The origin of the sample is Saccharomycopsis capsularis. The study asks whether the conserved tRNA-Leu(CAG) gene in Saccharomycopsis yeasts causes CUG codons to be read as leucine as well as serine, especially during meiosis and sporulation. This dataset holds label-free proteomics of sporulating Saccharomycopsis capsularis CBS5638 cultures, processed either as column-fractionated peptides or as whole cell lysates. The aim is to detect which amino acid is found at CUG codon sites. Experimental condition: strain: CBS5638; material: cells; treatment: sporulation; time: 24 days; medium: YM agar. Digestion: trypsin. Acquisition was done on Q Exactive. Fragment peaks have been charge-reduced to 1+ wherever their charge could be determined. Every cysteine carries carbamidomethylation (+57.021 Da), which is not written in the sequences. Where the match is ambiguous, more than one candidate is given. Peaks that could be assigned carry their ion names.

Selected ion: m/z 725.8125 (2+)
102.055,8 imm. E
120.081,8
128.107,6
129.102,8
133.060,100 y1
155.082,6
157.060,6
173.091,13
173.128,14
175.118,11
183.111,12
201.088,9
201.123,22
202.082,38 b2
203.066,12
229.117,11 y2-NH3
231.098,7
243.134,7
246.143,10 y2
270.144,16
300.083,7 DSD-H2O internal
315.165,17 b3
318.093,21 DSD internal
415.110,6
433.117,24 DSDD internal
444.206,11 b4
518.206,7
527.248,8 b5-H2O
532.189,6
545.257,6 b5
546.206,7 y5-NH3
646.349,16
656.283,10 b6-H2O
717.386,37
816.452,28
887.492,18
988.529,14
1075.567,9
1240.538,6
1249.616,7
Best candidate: SNLETEVDSDDIN, 99%
Mods: none
Elemental formula: C57H91N15O29
Calculated mass: 1449.6107 Da
Mass error: -0.2 ppm
Intensity explained: 47%
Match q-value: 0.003
Residues whose order the peaks leave open: S1-N2, E6-D11